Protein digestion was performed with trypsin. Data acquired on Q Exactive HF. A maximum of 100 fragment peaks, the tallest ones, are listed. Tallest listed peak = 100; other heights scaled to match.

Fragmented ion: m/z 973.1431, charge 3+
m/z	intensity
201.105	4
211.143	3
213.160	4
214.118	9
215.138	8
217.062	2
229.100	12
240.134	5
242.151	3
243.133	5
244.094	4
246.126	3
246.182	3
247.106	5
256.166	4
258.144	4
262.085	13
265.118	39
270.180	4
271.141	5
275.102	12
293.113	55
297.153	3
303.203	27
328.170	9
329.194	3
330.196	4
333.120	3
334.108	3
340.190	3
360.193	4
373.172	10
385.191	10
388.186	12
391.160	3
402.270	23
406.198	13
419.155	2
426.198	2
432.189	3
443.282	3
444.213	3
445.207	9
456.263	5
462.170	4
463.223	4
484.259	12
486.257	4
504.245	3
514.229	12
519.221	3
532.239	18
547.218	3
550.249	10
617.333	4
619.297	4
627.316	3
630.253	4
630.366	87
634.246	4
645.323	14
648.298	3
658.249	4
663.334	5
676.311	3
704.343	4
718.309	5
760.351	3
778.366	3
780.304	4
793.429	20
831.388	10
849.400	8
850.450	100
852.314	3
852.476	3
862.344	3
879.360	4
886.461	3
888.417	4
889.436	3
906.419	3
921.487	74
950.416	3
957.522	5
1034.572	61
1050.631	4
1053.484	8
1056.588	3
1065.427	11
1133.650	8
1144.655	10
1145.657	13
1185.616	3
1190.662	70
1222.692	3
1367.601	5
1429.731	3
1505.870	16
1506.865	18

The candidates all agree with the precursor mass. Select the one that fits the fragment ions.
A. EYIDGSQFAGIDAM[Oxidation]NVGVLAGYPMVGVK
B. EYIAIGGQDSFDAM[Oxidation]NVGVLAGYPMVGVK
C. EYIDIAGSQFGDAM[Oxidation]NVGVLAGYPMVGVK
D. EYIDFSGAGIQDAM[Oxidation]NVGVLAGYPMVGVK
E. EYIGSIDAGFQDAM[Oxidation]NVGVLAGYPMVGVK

E, i.e. EYIGSIDAGFQDAM[Oxidation]NVGVLAGYPMVGVK. Count the b and y ions that match: 13 for A, 13 for B, 14 for C, 14 for D and 20 for E.

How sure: 0.99
Peak assignments: 850.450 y8, 630.366 y6, 921.487 y9, 1190.662 y12, 1034.572 y10, 293.113 b2, 265.118 a2, 303.203 y3, 402.270 y4, 793.429 y7, 532.239 b5-H2O, 645.323 b6-H2O, 262.085 internal-M[Oxidation]N, 406.198 b3, 484.259 internal-PMVGV, 229.100 internal-PM, 275.102 b2-H2O, 388.186 b3-H2O, 385.191 internal-PMVG, 831.388 b8-H2O, 550.249 b5, 373.172 internal-GSID, 214.118 internal-NV, 328.170 internal-PMV, 445.207 b4-H2O, 849.400 b8, 1053.484 b10, 1133.650 y11, 663.334 b6, 240.134 internal-IGS-H2O, 271.141 internal-NVG, 1367.601 b13, 463.223 b4, 201.105 internal-PM-CO, 270.180 internal-GVL, 888.417 b9-H2O, 256.166 internal-VGV, 213.160 internal-VL, 244.094 internal-QD, 258.144 internal-IGS, 242.151 internal-LAG, 391.160 internal-FQD, 906.419 b9, 778.366 b7, 760.351 b7-H2O, 432.189 internal-AM[Oxidation]NV, 334.108 internal-DAM[Oxidation], 246.182 y2